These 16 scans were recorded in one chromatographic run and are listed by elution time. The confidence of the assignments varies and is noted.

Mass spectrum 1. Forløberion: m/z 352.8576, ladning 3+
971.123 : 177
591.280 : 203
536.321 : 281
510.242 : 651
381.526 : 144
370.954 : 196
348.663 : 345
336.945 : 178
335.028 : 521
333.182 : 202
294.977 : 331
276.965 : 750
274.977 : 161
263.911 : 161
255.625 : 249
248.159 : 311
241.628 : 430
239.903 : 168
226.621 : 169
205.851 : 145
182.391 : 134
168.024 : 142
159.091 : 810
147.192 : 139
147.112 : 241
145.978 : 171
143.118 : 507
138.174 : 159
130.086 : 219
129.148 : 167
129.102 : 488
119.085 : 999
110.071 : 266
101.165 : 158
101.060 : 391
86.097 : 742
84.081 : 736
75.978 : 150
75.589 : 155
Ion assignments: y1 +K 147.112, y2 +T 248.159, b4 510.242, b4^2+ 255.625, b5^2+ +W 348.663, y1-18 129.102, y1-17 130.086, Imm-K-17 84.081, Imm-L/I 86.097, Imm-H 110.071, Imm-W 159.091
First choice: SREHWLTK
How sure: almost certain
Mods: none; Formula: C47H73N15O13; Bond coverage: 4 of 7; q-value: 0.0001

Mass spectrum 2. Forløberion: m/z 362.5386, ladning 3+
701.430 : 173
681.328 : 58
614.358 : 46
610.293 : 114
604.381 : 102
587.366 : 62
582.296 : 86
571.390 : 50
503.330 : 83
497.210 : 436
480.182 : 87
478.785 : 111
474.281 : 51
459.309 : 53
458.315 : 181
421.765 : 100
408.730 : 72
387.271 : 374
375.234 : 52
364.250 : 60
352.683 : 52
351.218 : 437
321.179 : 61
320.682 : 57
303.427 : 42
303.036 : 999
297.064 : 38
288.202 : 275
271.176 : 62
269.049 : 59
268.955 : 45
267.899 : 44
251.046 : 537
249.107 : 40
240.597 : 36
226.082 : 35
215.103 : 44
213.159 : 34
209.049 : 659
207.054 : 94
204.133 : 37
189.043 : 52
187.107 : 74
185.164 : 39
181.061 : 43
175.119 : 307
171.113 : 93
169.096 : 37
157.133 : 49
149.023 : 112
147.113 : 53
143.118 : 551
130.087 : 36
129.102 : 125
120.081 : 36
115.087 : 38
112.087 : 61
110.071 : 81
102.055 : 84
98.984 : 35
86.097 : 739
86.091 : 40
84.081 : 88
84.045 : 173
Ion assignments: y1 +R 175.119, y2 +L 288.202, y3 +V 387.271, y5 +LA 571.390, y6^2+ +R 364.250, y7^2+ +D 421.765, y8^2+ +N 478.785, y2-17 271.176, b2-18 226.082, b4-18 497.210, b4-18^2+ 249.107, b5-18 610.293, b6-18 681.328, a1 102.055, Imm-E-18 84.045, Imm-L/I 86.097, Imm-R-17 112.087
First choice: ENDRLAVLR
How sure: highly likely
Mods: none; Formula: C45H80N16O15; Bond coverage: 7 of 8; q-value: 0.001
Apparently also in the isolation window: GIVDPTKVTR (3+), giving b2 171.113, y3 375.234, y4 503.330, y5 604.381, y6 701.430

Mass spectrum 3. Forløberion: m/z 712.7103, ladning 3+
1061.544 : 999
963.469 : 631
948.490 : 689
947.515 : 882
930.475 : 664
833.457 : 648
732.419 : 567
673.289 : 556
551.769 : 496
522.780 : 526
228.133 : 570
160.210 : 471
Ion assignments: y6 732.419, y7 +T 833.457, y8 +N 947.515, y9 +N 1061.544, y8-17 930.475, y9-17^2+ 522.780, internal-NI 228.133
First choice: LKNINM(ox)TMINNTNTELKK
How sure: less likely
Not ruled out: LKNINMTM(ox)INNTNTELKK, less likely

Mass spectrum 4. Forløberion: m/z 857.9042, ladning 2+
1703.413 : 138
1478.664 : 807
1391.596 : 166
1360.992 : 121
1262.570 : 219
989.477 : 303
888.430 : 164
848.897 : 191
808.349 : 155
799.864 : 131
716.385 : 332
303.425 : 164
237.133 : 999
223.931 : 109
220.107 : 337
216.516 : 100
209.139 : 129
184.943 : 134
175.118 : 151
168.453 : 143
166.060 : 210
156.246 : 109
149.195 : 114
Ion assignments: y1 +R 175.118, y6 716.385, y8 +GD 888.430, y9 +T 989.477, y13 1478.664, b2 +VH 237.133, a2 209.139, p-18^2+ 848.897
First choice: VHSEC(cam)LTGDVFASHR
How sure: highly likely
Mods: carbamidomethylation on C5; Formula: C72H111N23O24S; Bond coverage: 5 of 14; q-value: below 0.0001

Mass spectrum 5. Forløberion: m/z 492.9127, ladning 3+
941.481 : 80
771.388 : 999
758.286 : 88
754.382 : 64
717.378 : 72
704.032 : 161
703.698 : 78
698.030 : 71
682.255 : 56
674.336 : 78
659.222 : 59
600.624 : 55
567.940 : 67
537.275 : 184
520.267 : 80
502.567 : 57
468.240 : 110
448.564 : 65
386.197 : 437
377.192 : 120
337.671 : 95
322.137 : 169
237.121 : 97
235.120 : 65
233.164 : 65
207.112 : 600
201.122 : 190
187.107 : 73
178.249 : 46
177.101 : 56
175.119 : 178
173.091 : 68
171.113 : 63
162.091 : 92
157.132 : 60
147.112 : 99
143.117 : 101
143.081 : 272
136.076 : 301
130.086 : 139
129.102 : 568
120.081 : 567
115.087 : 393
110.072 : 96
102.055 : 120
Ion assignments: y1 +R 175.119, y4 +TFN 537.275, y5 +H 674.336, y5^2+ 337.671, y6 +P 771.388, y6^2+ 386.197, b2 +AA 143.081, y6-18^2+ 377.192, a2 115.087, internal-GI-28 143.117, internal-GI 171.113, internal-PH 235.120, internal-TYG 322.137, Imm-E 102.055, Imm-H 110.072, Imm-F 120.081, Imm-Y 136.076
First choice: AAETYGIPHTFNR
How sure: almost certain
Mods: none; Formula: C66H97N19O20; Bond coverage: 5 of 12; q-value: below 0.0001

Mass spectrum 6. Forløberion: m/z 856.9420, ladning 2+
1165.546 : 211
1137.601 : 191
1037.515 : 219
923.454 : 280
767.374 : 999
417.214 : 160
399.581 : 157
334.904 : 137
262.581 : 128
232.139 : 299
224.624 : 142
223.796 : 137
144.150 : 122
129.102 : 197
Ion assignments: y2 +GR 232.139, y7 767.374, y9 +GV 923.454, y10 +N 1037.515, b4-18 417.214
First choice: LGYTIQNGVPVHSDGR
How sure: highly likely
Mods: none; Formula: C74H117N23O24; Bond coverage: 4 of 15; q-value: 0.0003

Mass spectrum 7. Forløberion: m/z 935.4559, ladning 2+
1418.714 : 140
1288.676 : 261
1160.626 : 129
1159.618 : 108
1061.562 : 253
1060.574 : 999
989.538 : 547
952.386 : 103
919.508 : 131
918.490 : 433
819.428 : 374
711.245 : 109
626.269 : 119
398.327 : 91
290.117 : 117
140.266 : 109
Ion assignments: y7 819.428, y8 +V 918.490, y9 +A 989.538, y10 +A 1060.574, y12 +EV 1288.676, b3 +GMT 290.117
First choice: GMTYEEVAAVTTENAKR
How sure: highly likely
Mods: none; Formula: C78H128N22O29S; Bond coverage: 6 of 16; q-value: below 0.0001

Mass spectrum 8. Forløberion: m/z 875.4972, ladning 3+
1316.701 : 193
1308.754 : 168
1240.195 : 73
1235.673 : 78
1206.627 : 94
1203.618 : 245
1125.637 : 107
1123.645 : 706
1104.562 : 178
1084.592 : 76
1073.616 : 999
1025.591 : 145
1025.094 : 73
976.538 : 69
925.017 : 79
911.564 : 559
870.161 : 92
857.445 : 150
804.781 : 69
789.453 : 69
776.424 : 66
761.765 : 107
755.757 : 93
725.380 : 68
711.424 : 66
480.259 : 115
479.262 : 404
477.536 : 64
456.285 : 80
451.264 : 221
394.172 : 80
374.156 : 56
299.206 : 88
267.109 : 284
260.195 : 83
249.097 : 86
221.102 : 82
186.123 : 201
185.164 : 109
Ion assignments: y2 +IK 260.195, y8 911.564, y8^2+ 456.285, y10 +PD 1123.645, y12 +GK 1308.754, y13^2+ +I 711.424, y15^2+ +GV 789.453, y18^2+ +AEA 925.017, y20^2+ +SI 1025.094, y21^2+ +P 1073.616, y22^3+ +H 761.765, y23^3+ +E 804.781, b4 479.262, b7 +PSI 776.424, b11 1104.562, b12 +V 1203.618, b13 +I 1316.701, b17^2+ 857.445, a2 185.164, a4 451.264, internal-GK 186.123, internal-EH-18 249.097, internal-EH 267.109, internal-IGK 299.206, y20^2+ isotope 1025.591
First choice: LVEHPSIAEAGVIGKPDPVRGEIIK
How sure: highly likely
Mods: none; Formula: C118H198N32O35; Bond coverage: 12 of 24; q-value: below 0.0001

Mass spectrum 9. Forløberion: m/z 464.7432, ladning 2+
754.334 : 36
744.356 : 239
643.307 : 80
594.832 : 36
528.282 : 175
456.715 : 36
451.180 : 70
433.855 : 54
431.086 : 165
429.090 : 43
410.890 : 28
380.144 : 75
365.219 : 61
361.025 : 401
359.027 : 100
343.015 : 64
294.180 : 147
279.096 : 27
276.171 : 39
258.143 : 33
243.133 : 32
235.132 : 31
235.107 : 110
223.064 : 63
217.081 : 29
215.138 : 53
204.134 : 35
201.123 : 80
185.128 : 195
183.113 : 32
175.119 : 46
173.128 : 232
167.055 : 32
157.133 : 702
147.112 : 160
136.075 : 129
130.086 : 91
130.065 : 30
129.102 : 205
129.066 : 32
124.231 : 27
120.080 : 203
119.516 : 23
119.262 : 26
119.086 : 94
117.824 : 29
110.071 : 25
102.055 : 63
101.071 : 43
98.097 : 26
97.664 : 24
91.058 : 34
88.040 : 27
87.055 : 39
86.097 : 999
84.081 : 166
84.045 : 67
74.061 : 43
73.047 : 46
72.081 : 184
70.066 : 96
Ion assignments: y1 +K 147.112, y2 +F 294.180, y3 +A 365.219, y4 +Y 528.282, y5 +D 643.307, y6 +T 744.356, b2 +AL 185.128, y1-18 129.102, y1-17 130.086, y2-18 276.171, a2 157.133, internal-LT 215.138, internal-TD 217.081, internal-YA 235.107, internal-DY 279.096, internal-TDY 380.144, internal-TDYA 451.180, Imm-T 74.061, Imm-K-17 84.081, Imm-L/I 86.097, Imm-D 88.040, Imm-F 120.080, Imm-Y 136.075
First choice: ALTDYAFK
How sure: almost certain
Mods: none; Formula: C44H65N9O13; Bond coverage: 6 of 7; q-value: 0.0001

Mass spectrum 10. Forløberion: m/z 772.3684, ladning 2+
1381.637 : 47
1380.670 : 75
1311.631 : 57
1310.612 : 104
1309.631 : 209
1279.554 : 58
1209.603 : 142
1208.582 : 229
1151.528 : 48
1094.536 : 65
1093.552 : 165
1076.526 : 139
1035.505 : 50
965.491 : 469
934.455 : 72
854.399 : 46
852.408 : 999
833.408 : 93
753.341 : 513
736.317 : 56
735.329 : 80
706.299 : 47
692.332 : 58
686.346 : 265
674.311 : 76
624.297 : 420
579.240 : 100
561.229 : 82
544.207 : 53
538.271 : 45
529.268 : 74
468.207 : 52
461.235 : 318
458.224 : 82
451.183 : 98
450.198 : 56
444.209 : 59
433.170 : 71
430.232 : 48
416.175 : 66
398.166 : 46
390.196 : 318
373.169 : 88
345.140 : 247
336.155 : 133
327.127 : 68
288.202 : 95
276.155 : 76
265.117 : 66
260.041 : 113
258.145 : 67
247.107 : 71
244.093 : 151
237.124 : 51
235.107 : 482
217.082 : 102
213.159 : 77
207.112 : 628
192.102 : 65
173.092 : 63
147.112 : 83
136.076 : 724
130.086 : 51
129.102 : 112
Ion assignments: y1 +K 147.112, y2 +E 276.155, y3 +N 390.196, y4 +A 461.235, y5 +Y 624.297, y6 +E 753.341, y7 +V 852.408, y8 +I 965.491, y9 +Q 1093.552, y10 +D 1208.582, y11 +T 1309.631, y12 +A 1380.670, b2 +YA 235.107, b3 +T 336.155, b4 +D 451.183, b5 +Q 579.240, y1-18 129.102, y1-17 130.086, y2-18 258.145, y3-17 373.169, y4-17 444.209, y6-18 735.329, y6-17 736.317, y9-17 1076.526, y9-18^2+ 538.271, b4-18 433.170, b5-18 561.229, b6-18 674.311, a2 207.112, internal-AT 173.092, internal-IV 213.159, internal-TD 217.082, internal-DQ 244.093, internal-TDQ-18 327.127, internal-TDQ 345.140, internal-ATDQ 416.175, internal-TDQI 458.224, Imm-Y 136.076
First choice: YATDQIVEYANEK
How sure: almost certain
Mods: none; Formula: C68H102N16O25; Bond coverage: 12 of 12; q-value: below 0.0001

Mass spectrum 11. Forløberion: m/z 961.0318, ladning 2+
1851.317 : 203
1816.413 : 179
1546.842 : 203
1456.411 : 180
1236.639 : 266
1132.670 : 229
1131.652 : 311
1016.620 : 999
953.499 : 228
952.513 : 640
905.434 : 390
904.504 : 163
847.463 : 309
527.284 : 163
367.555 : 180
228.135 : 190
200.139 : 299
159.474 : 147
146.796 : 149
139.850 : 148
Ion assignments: y8 1016.620, y9 +D 1131.652, y13 1546.842, y14^2+ +F 847.463, b2 +NL 228.135, b8 905.434, a2 200.139, p-17^2+ 952.513
First choice: NLFGTEKDPIKVIQYR
How sure: highly likely
Mods: none; Formula: C88H141N23O25; Bond coverage: 4 of 15; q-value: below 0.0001

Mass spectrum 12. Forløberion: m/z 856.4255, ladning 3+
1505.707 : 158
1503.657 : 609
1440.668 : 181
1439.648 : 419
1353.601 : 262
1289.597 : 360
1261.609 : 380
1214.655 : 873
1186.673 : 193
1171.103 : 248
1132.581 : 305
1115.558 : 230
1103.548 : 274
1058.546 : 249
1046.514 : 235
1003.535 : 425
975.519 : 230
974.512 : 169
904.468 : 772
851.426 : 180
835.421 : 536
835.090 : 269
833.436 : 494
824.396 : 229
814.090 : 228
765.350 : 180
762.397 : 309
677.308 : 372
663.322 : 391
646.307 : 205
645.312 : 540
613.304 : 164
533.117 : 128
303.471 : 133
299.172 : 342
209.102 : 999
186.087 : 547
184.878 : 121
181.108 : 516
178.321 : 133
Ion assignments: y6 765.350, y11 1353.601, y11^2+ 677.308, b2 +GQ 186.087, b3 +I 299.172, b11 1214.655, y11-64^2+ 645.312, p-64^3+ 835.090, p-64^3+ isotope 835.421
First choice: GQILFDGRDLVPM(ox)SEKDM(ox)QSIR
How sure: about even

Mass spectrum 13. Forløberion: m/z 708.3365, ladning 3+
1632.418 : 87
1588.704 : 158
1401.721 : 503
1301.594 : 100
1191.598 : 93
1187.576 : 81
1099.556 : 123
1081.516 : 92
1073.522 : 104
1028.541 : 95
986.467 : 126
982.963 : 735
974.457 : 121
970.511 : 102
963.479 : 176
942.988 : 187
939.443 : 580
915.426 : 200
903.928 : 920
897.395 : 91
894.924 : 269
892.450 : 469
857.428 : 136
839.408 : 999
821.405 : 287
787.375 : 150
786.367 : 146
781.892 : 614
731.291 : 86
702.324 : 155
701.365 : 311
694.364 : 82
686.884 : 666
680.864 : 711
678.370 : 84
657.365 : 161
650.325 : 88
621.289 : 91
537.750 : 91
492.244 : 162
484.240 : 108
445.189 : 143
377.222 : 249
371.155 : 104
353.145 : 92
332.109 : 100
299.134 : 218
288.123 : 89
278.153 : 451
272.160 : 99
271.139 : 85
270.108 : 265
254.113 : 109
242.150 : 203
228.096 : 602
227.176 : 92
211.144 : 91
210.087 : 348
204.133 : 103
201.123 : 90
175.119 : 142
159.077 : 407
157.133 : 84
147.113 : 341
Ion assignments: y1 +K 147.113, y2 +M 278.153, y3 +V 377.222, y4 +D 492.244, y5 +E 621.289, y7 +LS 821.405, y8 +A 892.450, y9 +A 963.479, y12^2+ +QRL 680.864, y14^2+ +SD 781.892, y15^2+ +D 839.408, y16^2+ +E 903.928, y17^2+ +A 939.443, y18^2+ +S 982.963, b2 +GT 159.077, y16-18^2+ 894.924, y18-17^2+ 974.457, b3-18 228.096, b4-18 299.134, p-18^3+ 702.324, internal-LS 201.123, internal-ALS 272.160, internal-EDS 332.109, internal-LSED 445.189
First choice: GTSAEDSDQRLAALSEDVMK
How sure: almost certain
Mods: none; Formula: C85H143N25O36S; Bond coverage: 14 of 19; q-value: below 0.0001

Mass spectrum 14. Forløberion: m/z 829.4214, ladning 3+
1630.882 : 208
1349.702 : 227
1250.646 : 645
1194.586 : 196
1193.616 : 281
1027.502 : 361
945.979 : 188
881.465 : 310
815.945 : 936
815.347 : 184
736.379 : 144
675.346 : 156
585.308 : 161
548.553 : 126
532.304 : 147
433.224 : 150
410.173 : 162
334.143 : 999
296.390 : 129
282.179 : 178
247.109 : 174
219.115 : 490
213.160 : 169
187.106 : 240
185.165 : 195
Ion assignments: y5 532.304, y11 1193.616, y12 +G 1250.646, y13 +V 1349.702, y13^2+ 675.346, y16 +PAL 1630.882, y16^2+ 815.945, y17^2+ +M 881.465, y18^2+ +E 945.979, b2 +SV 187.106, b3 +M(ox) 334.143, b19^2+ 1027.502, internal-LV-28 185.165, internal-LV 213.160, internal-VM(ox)-28 219.115, internal-VM(ox) 247.109, internal-PAL 282.179, internal-M(ox)VY 410.173
First choice: SVM(ox)VYEMPALVGPHQGELVTNAK
How sure: highly likely
Mods: oxidation on M3; Formula: C109H176N28O34S2; Bond coverage: 10 of 22; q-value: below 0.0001

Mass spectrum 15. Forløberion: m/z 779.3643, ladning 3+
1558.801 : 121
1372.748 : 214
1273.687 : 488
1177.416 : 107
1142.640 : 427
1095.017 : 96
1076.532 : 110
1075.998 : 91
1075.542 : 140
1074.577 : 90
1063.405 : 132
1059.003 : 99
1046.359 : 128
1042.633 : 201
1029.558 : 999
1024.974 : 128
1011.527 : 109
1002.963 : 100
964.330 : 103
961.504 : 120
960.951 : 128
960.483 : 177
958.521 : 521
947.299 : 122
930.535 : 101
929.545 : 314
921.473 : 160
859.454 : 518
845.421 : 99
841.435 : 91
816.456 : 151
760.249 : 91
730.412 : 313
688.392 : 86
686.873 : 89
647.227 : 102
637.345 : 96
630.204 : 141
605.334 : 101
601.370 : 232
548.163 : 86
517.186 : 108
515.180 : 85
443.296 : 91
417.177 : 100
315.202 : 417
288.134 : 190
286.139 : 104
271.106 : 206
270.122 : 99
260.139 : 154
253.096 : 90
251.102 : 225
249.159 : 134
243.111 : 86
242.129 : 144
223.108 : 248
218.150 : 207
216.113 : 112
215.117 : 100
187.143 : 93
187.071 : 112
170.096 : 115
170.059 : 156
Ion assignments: y2 +AK 218.150, y3 +P 315.202, y4 +K 443.296, y6 +GT 601.370, y7 +E 730.412, y8 +E 859.454, y9 +V 958.521, y10 +A 1029.558, y11 +I 1142.640, y12 +M 1273.687, y12^2+ 637.345, y13 +V 1372.748, y13^2+ 686.873, y15 +GE 1558.801, y16^2+ +M 845.421, y19^2+ +EDD 1024.974, b2 +WT 288.134, b3 +E 417.177, b5 +DD 647.227, b8 +MGE 964.330, b9 +V 1063.405, y8-18 841.435, b2-18 270.122, b6-18 760.249, a2 260.139, internal-GE 187.071, internal-GEV 286.139
First choice: WTEDDMGEVMIAVEEGTKPAK
How sure: almost certain
Mods: none; Formula: C100H158N24O36S2; Bond coverage: 15 of 20; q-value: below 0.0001

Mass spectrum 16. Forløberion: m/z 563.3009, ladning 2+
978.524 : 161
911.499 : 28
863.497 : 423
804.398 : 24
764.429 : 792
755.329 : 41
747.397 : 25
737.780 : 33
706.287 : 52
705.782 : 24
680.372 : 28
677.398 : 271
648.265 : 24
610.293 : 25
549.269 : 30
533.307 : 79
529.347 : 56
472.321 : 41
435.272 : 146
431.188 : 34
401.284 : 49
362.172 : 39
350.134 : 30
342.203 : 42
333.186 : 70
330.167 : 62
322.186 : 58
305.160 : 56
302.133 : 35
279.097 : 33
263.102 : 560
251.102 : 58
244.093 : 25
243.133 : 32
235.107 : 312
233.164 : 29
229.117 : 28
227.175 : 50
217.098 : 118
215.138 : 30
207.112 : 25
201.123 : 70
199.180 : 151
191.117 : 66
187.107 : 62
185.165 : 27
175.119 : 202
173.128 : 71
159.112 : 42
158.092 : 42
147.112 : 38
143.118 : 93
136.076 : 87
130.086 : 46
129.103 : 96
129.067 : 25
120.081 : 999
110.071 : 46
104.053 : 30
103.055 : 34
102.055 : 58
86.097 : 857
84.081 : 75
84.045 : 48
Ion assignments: y1 +R 175.119, y2 +F 322.186, y3 +I 435.272, y5 +LE 677.398, y6 +S 764.429, y7 +V 863.497, y8 +D 978.524, b2 +FD 263.102, b3 +V 362.172, y1-17 158.092, y2-17 305.160, y6-17 747.397, b4-18 431.188, a2 235.107, internal-VS-28 159.112, internal-SL-28 173.128, internal-VS 187.107, internal-SL 201.123, internal-LE-28 215.138, internal-LE 243.133, internal-DVS 302.133, internal-SLE 330.167, Imm-E-18 84.045, Imm-L/I 86.097, Imm-E 102.055, Imm-F 120.081
First choice: FDVSLEIFR
How sure: almost certain
Mods: none; Formula: C53H80N12O15; Bond coverage: 7 of 8; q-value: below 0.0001

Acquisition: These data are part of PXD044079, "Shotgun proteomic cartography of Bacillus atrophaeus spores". This sample is of Bacillus atrophaeus ATCC 9372 origin. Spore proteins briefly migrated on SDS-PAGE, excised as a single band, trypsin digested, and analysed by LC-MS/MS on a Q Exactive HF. Recorded for this sample: strain: ATCC 9372; material: spores; extract: SDS-PAGE single band, trypsin digest. Digest: trypsin. The instrument in this experiment was Q Exactive HF.